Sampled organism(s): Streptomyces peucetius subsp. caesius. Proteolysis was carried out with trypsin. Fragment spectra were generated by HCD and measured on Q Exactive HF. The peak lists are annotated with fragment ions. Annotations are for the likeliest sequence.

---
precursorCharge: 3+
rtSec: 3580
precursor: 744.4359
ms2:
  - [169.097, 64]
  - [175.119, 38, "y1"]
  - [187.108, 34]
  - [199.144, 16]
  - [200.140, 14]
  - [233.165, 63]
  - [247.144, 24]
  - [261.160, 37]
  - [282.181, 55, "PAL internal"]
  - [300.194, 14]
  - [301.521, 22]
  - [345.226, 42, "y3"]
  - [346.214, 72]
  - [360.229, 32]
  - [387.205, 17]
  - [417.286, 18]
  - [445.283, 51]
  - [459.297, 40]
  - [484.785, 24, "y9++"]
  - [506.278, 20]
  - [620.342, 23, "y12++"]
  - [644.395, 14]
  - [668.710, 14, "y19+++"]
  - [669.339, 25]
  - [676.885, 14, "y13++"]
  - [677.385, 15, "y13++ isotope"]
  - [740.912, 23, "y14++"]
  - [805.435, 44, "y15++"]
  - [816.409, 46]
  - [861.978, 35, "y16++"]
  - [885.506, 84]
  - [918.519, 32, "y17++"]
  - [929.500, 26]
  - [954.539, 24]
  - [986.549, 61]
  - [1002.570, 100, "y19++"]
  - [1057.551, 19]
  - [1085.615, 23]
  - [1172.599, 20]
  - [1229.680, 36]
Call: KVPALIEQLAAEAPARIDAVR (prob. 0.99)
Mods: none
Molecular formula: C99H171N29O29
Theoretical neutral mass: 2230.2798 Da
Error: +2.7 ppm
Matched intensity: 33%
Neutral mass: 2230.286 Da
Order not fixed by the main ion series: K1-V2, P3-A4, A10-E12, A13-D18, A19-V20
Apparently also in the isolation window: VSEDQLFYLMSR, 2+, precursor 744.37. Ions: 187.108 b2, 506.278 y4, 669.339 y5, 816.409 y6, 1057.551 y8